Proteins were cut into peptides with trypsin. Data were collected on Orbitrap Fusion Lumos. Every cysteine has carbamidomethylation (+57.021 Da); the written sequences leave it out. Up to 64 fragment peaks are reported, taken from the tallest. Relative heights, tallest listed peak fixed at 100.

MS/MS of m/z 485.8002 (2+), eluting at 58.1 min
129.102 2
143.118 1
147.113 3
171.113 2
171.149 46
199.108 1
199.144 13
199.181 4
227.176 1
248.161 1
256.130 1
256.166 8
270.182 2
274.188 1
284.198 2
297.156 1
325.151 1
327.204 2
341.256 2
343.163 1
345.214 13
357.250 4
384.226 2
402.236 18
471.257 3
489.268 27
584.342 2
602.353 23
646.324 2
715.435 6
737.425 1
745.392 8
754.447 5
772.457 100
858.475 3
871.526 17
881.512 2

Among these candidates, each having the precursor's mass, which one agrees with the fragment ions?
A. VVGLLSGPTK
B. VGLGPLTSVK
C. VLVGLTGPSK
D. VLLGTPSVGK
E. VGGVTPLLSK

VVGLLSGPTK, listed as A. The matched b and y ions number 11 for A, 4 for B, 4 for C, 2 for D and 2 for E.

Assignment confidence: secure, 99%
Annotated peaks:
* 129.102 = y1-18
* 143.118 = GL-28 internal
* 147.113 = y1
* 171.113 = GL internal
* 171.149 = a2
* 199.108 = PT internal
* 199.144 = b2
* 199.181 = LL-28 internal
* 227.176 = LL internal
* 248.161 = y2
* 256.130 = GPT internal
* 256.166 = b3
* 270.182 = VGL internal
* 284.198 = GLL internal
* 327.204 = y3-18
* 343.163 = SGPT internal
* 345.214 = y3
* 384.226 = y4-18
* 402.236 = y4
* 471.257 = y5-18
* 489.268 = y5
* 584.342 = y6-18
* 602.353 = y6
* 715.435 = y7
* 754.447 = y8-18
* 772.457 = y8
* 871.526 = y9